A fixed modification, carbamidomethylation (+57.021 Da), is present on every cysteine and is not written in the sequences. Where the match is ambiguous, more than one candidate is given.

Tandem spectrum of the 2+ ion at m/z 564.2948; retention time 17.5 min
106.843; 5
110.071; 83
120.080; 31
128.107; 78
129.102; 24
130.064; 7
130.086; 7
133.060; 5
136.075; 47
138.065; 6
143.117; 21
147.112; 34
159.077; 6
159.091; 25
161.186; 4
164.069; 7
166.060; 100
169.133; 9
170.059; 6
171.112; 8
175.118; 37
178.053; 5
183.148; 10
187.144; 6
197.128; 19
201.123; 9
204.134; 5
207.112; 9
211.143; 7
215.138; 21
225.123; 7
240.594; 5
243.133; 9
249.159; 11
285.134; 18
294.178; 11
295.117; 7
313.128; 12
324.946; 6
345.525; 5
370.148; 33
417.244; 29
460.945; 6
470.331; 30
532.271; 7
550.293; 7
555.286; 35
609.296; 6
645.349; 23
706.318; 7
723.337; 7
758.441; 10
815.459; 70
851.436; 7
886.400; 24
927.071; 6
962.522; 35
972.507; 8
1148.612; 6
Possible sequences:
#1 [+27.9949]-HFGLIDLER | good, 90%
Modifications: formylation on the N-terminus
Elemental formula: C51H78N14O15
Calculated monoisotopic mass: 1126.5771 Da
Error: -1.8 ppm
Matched intensity: 55%
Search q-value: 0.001
Taxon: Dictyostelium discoideum
Explained peaks:
110.071: imm H
120.080: imm F
138.065: a1
143.117: internal-GL-CO
166.060: b1
171.112: internal-GL
175.118: y1
215.138: internal-LE-CO
225.123: internal-LE-H2O
243.133: internal-LE
285.134: a2
295.117: b2-H2O
313.128: b2
370.148: b3
417.244: y3
532.271: y4
555.286: parent-H2O^2
645.349: y5
758.441: y6
815.459: y7
962.522: y8

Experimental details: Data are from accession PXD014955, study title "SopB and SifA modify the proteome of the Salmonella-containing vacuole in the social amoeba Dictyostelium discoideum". Species in the dataset: Dictyostelium discoideum and Salmonella enterica subsp. enterica serovar Typhimurium str. 14028S. Sample details: fraction: gel slice 4. Proteolysis: trypsin. Run on Q Exactive, fragmented with HCD.